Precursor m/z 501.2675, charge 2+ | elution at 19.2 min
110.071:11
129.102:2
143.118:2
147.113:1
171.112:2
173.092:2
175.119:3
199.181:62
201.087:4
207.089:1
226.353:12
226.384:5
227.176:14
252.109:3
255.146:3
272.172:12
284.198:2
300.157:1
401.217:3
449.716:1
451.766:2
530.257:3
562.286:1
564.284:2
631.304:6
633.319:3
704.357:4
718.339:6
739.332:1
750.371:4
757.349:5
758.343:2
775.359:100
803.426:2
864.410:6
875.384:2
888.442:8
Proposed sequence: LIGSTEEPR, 0.99
PTMs: none | Calculated mass: 1000.5189 Da | Error: +1.5 ppm | Observed mass: 1000.520 Da | Order not shown by the fragments: none
Assignments:
143.118  internal IG-CO
171.112  internal IG
175.119  y1
199.181  a2
227.176  b2
255.146  y2-NH3
272.172  y2
284.198  b3
401.217  y3
530.257  y4
631.304  y5
718.339  y6
757.349  y7-H2O
775.359  y7
888.442  y8

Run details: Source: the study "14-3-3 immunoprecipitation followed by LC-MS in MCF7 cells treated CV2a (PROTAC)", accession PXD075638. Sampled organism(s): Homo sapiens. Conditions of this sample: strain: MCF7; material: cells; extract: pan-14-3-3 immunoprecipitation. Digest: trypsin. Acquisition: HCD on Orbitrap Exploris 480.